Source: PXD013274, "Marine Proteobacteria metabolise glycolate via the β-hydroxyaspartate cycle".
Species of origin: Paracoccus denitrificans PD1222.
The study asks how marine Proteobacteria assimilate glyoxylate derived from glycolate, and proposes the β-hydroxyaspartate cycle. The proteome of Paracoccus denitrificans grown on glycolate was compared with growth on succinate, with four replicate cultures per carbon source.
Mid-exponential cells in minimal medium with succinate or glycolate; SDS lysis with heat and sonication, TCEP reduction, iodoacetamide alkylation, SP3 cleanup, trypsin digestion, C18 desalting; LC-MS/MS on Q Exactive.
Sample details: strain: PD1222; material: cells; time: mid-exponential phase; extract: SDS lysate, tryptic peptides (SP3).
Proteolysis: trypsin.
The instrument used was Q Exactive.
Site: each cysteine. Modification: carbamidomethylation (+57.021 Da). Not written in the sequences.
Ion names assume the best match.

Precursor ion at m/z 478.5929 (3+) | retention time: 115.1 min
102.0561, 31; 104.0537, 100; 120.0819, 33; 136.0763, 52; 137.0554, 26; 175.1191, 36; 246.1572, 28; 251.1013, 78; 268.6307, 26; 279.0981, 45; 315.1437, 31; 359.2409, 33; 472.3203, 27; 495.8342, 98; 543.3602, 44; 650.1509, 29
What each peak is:
102.0561: immonium E
136.0763: immonium Y
175.1191: y1
246.1572: y2
251.1013: a2
279.0981: b2
359.2409: y3
472.3203: y4
543.3602: y5
Sequence: DYLAGIEEALIAR - confident, 99%